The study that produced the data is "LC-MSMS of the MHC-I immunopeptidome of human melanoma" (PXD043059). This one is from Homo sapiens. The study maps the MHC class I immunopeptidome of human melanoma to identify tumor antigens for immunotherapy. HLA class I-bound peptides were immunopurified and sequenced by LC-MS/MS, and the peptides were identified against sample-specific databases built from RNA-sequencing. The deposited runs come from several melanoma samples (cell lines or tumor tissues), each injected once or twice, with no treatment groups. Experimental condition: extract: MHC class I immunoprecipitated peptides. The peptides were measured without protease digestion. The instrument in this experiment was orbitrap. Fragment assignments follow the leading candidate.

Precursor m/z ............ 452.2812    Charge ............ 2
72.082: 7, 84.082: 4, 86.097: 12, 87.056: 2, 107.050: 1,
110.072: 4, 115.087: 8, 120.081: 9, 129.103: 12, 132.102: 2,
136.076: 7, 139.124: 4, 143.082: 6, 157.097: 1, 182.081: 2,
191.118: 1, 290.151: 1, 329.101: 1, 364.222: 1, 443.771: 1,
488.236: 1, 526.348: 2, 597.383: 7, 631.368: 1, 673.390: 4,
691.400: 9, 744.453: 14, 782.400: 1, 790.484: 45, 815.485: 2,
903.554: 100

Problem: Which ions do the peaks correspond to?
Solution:
y1 132.102
b2 143.082
b3 290.151
b6 673.390
y4-NH3 526.348
y5-NH3 597.383
y6-NH3 744.453
y7-NH3 815.485
a2 115.087
precursor-NH3²⁺ 443.771
precursor 903.554
imm V 72.082
imm L/I 86.097
imm F 120.081

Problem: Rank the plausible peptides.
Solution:
1. AAFARRVL, probability 98%

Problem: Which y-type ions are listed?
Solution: y1.

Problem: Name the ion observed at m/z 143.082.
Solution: Assignment for m/z 143.082: b2, i.e. the first 2 residues (AA), charge 1+.